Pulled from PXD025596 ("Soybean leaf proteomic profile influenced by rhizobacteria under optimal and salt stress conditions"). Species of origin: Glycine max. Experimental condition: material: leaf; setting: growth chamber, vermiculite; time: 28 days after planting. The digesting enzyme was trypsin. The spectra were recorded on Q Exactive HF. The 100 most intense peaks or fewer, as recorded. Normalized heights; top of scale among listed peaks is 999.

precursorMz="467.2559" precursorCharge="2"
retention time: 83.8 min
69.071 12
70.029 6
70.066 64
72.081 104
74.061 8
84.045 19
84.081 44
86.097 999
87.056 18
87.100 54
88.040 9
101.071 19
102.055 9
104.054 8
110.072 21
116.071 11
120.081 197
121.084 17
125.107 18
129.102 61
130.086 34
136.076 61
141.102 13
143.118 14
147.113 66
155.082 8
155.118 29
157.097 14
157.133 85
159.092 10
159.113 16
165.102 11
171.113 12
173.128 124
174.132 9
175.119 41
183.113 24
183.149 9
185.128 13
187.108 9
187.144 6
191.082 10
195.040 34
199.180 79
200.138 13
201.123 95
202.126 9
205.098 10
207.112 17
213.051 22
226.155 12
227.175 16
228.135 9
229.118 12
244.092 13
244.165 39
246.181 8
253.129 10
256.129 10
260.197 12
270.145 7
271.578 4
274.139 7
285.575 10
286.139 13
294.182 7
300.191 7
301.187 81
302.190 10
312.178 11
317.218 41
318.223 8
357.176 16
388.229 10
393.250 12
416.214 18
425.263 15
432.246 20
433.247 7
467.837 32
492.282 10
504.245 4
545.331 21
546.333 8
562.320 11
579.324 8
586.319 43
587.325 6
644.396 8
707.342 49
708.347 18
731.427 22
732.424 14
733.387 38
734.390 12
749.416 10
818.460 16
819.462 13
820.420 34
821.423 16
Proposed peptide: LSFGLDGPK
Certainty: near certain, 99%
Molecular formula: C43H68N10O13
Calculated monoisotopic mass: 932.4967 Da
Precursor mass error: +0.6 ppm
Share of listed intensity explained: 64%
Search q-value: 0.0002
Marked peaks: 147.113 is y1 +K, 244.165 is y2 +P, 301.187 is y3 +G, 416.214 is y4 +D, 586.319 is y6 +GL, 733.387 is y7 +F, 820.420 is y8 +S, 201.123 is b2 +LS, 129.102 is y1-H2O, 130.086 is y1-NH3, 226.155 is y2-H2O, 183.113 is b2-H2O, 173.128 is a2, 143.118 is int. GL-CO, 155.082 is int. GP, 171.113 is int. GL, 205.098 is int. FG, 229.118 is int. LD, 286.139 is int. GLD, 70.066 is imm(P), 84.081 is imm(K-NH3), 86.097 is imm(L/I), 88.040 is imm(D), 120.081 is imm(F), 87.100 is imm(L/I) iso1, 121.084 is imm(F) iso1, 174.132 is a2 iso1, 202.126 is b2 iso1, 302.190 is y3 iso1, 587.325 is y6 iso1, 734.390 is y7 iso1, 821.423 is y8 iso1